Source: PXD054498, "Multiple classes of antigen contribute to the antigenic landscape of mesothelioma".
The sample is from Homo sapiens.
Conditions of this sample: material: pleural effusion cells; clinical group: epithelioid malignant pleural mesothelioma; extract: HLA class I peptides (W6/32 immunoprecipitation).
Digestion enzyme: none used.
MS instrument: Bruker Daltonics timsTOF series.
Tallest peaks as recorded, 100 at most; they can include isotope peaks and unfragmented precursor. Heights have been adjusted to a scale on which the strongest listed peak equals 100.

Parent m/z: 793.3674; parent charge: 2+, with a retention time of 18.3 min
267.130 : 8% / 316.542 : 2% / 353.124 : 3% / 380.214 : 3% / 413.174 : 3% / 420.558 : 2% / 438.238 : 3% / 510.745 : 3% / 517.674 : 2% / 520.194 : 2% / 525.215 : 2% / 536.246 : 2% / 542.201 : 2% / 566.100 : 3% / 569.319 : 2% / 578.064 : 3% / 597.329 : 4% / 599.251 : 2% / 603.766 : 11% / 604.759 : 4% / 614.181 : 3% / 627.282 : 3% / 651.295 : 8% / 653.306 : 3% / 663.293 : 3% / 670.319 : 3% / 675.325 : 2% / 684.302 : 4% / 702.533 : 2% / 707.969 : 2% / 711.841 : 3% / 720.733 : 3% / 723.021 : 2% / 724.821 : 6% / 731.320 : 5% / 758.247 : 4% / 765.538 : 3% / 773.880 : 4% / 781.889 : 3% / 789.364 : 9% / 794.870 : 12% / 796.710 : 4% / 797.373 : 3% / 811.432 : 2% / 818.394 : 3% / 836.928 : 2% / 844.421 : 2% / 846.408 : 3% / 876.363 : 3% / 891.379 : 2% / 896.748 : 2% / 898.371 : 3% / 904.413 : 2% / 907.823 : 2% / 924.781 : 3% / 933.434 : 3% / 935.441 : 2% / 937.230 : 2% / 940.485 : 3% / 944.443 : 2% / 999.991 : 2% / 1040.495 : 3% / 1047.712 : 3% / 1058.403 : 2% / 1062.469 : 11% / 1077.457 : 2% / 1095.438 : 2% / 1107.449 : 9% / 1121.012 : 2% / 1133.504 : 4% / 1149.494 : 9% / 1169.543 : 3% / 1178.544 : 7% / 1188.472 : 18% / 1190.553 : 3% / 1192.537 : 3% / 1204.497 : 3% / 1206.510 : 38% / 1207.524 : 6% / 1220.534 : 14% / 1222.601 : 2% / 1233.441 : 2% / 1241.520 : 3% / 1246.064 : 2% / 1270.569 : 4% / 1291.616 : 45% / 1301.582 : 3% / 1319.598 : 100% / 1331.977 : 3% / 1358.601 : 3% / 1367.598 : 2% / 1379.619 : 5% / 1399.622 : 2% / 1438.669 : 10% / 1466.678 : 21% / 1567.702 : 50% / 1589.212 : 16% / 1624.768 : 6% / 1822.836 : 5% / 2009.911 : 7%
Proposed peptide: VSETESRGSESGIFT
Est. probability: 99%
PTMs: none | Elemental formula: C65H104N18O28 | Calculated mass: 1584.7267 Da | Backbone bonds with an ion: 12 of 14 | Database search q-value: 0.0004 | Taxon: Homo sapiens | Residues whose order the peaks leave open: V1-S2, S6-R7
Annotation: 1319.60 b13; 1291.62 a13; 1206.51 b12; 1466.68 b14; 1188.47 b12-H2O; 1062.47 b10; 603.77 b12^2+; 1438.67 a14; 1149.49 b11; 789.36 b7; 651.30 b13-H2O^2+; 267.13 y2; 1207.52 b12 isotope; 724.82 b14-H2O^2+; 1270.57 y12; 933.43 b9; 653.31 y6; 1040.50 y10; 818.39 a8; 1169.54 y11; 1301.58 b13-H2O; 797.37 y8; 627.28 y12-NH3^2+; 846.41 b8; 380.21 y3; 1399.62 y13; 935.44 y9-H2O